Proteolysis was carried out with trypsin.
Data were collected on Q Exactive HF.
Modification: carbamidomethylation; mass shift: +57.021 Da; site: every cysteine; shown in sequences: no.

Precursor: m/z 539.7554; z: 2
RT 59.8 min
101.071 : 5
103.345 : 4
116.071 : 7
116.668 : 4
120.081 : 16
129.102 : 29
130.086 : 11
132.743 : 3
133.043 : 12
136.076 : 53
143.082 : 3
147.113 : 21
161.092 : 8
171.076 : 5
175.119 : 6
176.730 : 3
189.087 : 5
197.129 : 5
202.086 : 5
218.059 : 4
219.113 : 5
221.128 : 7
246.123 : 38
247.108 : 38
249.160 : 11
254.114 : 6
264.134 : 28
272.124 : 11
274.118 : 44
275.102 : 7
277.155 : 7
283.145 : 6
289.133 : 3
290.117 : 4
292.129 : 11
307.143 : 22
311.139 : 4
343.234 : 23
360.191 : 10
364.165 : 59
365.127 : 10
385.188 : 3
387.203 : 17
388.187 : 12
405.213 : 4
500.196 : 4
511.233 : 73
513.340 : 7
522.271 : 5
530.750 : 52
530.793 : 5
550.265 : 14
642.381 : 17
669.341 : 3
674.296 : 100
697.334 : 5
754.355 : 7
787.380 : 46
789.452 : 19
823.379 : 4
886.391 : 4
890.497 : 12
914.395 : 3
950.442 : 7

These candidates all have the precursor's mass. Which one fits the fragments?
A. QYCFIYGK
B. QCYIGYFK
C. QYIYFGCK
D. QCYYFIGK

Candidate C, QYIYFGCK.

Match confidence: 99%
Fragment ions: y(1) at 147.11; y(2) at 307.14; y(3) at 364.17; y(4) at 511.23; y(5) at 674.30; y(6) at 787.38; y(7) at 950.44; b(2) at 292.13; b(3) at 405.21; y(1)-H2O at 129.10; y(1)-NH3 at 130.09; y(2)-H2O at 289.13; y(2)-NH3 at 290.12; b(2)-H2O at 274.12; b(2)-NH3 at 275.10; b(3)-H2O at 387.20; b(3)-NH3 at 388.19; b(4)-H2O at 550.27; b(5)-H2O at 697.33; b(6)-H2O at 754.36; a(1) at 101.07; a(2) at 264.13; parent-H2O++ at 530.75; internal GC at 218.06; internal YI-CO at 249.16; internal YI at 277.16; internal YF-CO at 283.15; internal YF at 311.14; internal FGC at 365.13; Imm-F at 120.08; Imm-C(cam) at 133.04; Imm-Y at 136.08